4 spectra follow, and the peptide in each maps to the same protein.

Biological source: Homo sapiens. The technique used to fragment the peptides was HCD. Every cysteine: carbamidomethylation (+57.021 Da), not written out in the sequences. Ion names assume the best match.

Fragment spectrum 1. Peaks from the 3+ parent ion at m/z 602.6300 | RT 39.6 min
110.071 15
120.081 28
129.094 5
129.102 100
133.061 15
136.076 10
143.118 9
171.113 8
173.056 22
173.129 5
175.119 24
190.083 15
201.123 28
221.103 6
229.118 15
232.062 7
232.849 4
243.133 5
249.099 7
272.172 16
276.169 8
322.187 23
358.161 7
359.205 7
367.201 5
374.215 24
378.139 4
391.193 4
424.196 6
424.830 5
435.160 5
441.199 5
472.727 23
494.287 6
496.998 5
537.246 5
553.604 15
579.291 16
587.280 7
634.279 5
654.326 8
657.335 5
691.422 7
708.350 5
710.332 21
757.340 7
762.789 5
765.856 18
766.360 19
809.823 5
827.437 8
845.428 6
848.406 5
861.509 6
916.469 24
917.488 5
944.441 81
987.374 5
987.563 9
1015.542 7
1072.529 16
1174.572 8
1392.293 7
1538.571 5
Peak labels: 175.12 (y1), 322.19 (y2), 579.29 (y4), 710.33 (y5), 424.20 (y6²⁺), 944.44 (y7), 472.73 (y7²⁺), 587.28 (y9²⁺), 708.35 (y11²⁺), 765.86 (y12²⁺), 553.60 (y13³⁺), 276.17 (b2), 391.19 (b3), 757.34 (y12-NH3²⁺), 358.16 (internal DLE), 110.07 (imm. H), 120.08 (imm. F), 766.36 (y12²⁺ 13C)
Candidates, best first:
1. FKDLETQPHMQEFR | firm

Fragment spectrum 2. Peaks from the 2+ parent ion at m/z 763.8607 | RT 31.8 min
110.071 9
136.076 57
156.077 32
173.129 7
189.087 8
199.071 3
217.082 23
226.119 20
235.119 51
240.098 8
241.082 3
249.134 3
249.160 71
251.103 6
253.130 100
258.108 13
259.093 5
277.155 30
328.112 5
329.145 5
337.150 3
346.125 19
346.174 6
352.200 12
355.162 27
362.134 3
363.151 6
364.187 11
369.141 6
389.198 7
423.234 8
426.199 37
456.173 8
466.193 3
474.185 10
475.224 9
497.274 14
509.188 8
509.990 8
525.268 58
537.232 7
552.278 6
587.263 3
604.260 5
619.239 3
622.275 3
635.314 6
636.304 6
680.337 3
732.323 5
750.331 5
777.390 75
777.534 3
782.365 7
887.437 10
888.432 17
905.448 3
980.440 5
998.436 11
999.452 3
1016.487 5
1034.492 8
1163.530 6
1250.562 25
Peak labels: 156.08 (y1), 253.13 (y2), 352.20 (y3), 423.23 (y4), 552.28 (y5), 680.34 (y6), 777.39 (y7), 389.20 (y7²⁺), 905.45 (y8), 1034.49 (y9), 1163.53 (y10), 1250.56 (y11), 277.16 (b2), 364.19 (b3), 622.28 (b5), 750.33 (b6), 235.12 (y2-H2O), 887.44 (y8-H2O), 1016.49 (y9-H2O), 346.17 (b3-H2O), 475.22 (b4-H2O), 604.26 (b5-H2O), 732.32 (b6-H2O), 249.16 (a2), 189.09 (internal SE-CO), 199.07 (internal SE-H2O), 217.08 (internal SE), 226.12 (internal QP), 240.10 (internal EQ-H2O), 241.08 (internal EE-H2O), 251.10 (internal YS), 258.11 (internal EQ), 259.09 (internal EE), 328.11 (internal SEE-H2O), 329.15 (internal QEA), 337.15 (internal EQP-H2O), 346.13 (internal SEE), 355.16 (internal EQP), 426.20 (internal PQEA), 474.19 (internal SEEQ), 509.19 (internal YSEE), 525.27 (internal PQEAV), 110.07 (imm. H), 136.08 (imm. Y)
Candidates, best first:
1. LYSEEQPQEAVPH | firm

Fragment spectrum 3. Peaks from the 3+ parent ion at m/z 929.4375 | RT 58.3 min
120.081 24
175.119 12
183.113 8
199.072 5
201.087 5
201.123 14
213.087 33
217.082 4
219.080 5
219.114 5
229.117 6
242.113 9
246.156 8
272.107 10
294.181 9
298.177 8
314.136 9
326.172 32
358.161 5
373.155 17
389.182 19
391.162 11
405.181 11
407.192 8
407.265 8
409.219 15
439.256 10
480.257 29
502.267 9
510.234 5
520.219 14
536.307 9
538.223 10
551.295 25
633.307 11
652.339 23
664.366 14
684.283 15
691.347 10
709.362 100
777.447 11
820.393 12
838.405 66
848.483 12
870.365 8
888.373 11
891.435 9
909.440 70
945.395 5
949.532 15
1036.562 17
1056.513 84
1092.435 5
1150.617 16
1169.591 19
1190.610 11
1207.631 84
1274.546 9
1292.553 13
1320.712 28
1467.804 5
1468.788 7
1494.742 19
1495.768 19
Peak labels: 175.12 (y1), 246.16 (y2), 409.22 (y3), 480.26 (y4), 551.30 (y5), 652.34 (y6), 709.36 (y7), 838.41 (y8), 909.44 (y9), 1056.51 (y10), 1169.59 (y11), 1494.74 (y14), 229.12 (b2), 358.16 (b3), 888.37 (b8), 945.40 (b9), 1092.44 (b10), 1292.55 (b12), 691.35 (y7-H2O), 820.39 (y8-H2O), 891.44 (y9-H2O), 684.28 (b7-H2O), 870.37 (b8-H2O), 1274.55 (b12-H2O), 201.12 (a2), 199.07 (internal ES-H2O), 201.09 (internal EA), 213.09 (internal PD), 217.08 (internal ES), 219.11 (internal FA), 298.18 (internal VTP), 314.14 (internal TPD), 326.17 (internal PDL), 405.18 (internal GM[+15.9949]VT), 407.19 (internal TAAY), 439.26 (internal PDLL), 120.08 (imm. F)
Candidates, best first:
1. EVESEAGWGM[+15.9949]VTPDLLFAEGTAAYAR | firm

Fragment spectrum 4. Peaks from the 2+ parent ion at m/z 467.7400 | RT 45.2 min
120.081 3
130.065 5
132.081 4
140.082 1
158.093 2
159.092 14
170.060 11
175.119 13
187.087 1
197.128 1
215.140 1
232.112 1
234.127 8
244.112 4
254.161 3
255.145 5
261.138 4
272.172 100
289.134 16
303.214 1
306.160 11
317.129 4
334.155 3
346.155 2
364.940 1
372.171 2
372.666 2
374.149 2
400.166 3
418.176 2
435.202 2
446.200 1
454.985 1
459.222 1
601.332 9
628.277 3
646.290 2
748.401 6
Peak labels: 175.12 (y1), 272.17 (y2), 601.33 (y5), 748.40 (y6), 334.16 (b2), 435.20 (b3), 158.09 (y1-NH3), 254.16 (y2-H2O), 255.15 (y2-NH3), 306.16 (a2), 197.13 (internal TL-H2O), 215.14 (internal TL), 120.08 (imm. F), 159.09 (imm. W)
Candidates, best first:
1. WFTLDPR | firm

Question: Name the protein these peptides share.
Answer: Prolyl 3-hydroxylase 1 (P3H1, Q32P28).

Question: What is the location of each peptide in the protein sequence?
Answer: EVESEAGWGMVTPDLLFAEGTAAYAR (23-48), FKDLETQPHMQEFR (197-210), LYSEEQPQEAVPH (215-227), WFTLDPR (675-681).

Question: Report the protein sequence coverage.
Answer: 8% of the sequence (60 out of 736 residues).